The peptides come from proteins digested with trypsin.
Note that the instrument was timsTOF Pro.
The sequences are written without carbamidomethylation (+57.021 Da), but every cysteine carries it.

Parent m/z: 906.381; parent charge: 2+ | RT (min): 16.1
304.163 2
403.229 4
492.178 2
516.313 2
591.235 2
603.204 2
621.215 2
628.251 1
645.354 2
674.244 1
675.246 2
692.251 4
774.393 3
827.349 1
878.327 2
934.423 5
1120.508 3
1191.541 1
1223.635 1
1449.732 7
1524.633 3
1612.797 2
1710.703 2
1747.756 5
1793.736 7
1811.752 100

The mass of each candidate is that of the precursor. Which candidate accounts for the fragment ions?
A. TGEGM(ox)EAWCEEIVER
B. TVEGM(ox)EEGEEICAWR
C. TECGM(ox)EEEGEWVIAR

Candidate A. b and y ions that find a matching peak: 15 for A, 1 for B and 1 for C.

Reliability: 0.99
Peaks accounted for: y2 304.163, y3 403.229, b5 492.178, y4 516.313, b6-H2O 603.204, b6 621.215, b7-CH4SO 628.251, y5 645.354, b7-H2O 674.244, b7 692.251, y6 774.393, y13 2+ 827.349, b8 878.327, y7 934.423, y8 1120.508, y9 1191.541, y12 1524.633, y14 1710.703, prec 1811.752